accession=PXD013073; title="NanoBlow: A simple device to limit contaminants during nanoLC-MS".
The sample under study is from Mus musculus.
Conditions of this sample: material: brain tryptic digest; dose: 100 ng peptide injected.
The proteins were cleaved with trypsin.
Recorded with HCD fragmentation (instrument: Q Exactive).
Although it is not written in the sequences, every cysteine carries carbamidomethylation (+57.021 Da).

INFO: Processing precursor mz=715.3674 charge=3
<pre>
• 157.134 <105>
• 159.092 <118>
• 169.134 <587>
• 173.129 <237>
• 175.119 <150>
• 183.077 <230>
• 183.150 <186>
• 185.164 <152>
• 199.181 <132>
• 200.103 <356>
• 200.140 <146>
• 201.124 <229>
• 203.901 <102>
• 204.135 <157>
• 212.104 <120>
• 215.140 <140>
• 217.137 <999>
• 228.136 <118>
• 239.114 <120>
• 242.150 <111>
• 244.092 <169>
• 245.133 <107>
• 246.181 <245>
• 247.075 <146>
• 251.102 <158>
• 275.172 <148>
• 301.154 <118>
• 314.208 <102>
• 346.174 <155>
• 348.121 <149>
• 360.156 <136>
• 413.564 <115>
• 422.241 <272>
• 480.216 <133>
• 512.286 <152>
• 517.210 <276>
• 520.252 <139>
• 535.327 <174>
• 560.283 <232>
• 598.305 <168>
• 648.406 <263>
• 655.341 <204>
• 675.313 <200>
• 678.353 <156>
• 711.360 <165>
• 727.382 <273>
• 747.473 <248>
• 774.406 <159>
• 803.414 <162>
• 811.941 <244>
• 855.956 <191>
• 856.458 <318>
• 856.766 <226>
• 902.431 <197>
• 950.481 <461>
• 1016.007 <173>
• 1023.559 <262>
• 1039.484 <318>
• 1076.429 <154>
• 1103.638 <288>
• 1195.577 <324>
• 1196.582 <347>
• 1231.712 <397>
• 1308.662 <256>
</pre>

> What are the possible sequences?
1. IMDYSLLLGVHNIDQQER [99%]

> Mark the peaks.
a_2 (217.137); y_16^2+ (950.481); y_10 13C (1196.582); y_10 (1195.577); y_8 (1039.484); y_11 (1308.662); y_4 (560.283); y_5 (675.313); y_7 (902.431); y_17^2+ (1016.007); y_10^2+ (598.305); y_1 (175.119); y_8^2+ (520.252); b_3 (360.156); b_2 (245.133); internal SLL (314.208)

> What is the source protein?
Phosphatidylinositol 4-phosphate 5-kinase type-1 gamma (Pip5k1c, O70161), residues 314 to 331.

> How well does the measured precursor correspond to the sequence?
m/z calculated: 715.3650. Resulting error: +3.3 ppm.